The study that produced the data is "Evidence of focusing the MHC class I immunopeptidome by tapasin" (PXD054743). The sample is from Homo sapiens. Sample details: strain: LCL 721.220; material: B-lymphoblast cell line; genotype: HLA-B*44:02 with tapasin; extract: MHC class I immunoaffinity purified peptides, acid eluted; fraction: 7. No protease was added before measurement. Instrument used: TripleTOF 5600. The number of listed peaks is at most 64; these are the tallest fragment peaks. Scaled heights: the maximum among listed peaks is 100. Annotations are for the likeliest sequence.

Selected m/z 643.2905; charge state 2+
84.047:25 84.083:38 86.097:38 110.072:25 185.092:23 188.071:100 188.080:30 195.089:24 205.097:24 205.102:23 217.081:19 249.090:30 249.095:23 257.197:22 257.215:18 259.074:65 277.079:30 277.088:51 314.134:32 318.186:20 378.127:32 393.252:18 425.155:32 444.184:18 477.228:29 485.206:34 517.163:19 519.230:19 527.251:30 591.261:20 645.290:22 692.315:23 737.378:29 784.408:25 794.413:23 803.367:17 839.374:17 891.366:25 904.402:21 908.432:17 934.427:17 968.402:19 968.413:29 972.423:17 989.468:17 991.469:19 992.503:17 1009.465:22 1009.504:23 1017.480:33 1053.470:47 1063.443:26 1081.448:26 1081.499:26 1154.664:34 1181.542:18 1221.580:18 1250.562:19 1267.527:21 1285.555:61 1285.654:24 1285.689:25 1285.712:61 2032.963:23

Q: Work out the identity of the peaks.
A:
86.097: L/I immonium
110.072: H immonium
205.097: y(1)
249.090: a(2)
259.074: b(2)-H2O
277.088: b(2)
318.186: y(2)
378.127: b(3)
485.206: b(5)-CH4SO
737.378: y(6)
794.413: y(7)
904.402: b(9)-CH4SO
908.432: y(8)
968.402: b(9)
991.469: y(9)-H2O
1009.504: y(9)
1017.480: b(10)-CH4SO
1063.443: b(10)-H2O
1081.499: b(10)

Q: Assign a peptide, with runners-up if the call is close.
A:
- M(ox)ETNGPGHQLW 99%

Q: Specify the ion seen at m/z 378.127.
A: m/z 378.127 corresponds to b(3), i.e. the first 3 residues (MET), charge 1+.

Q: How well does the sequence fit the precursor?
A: Expected m/z 643.2851; deviation +8.3 ppm.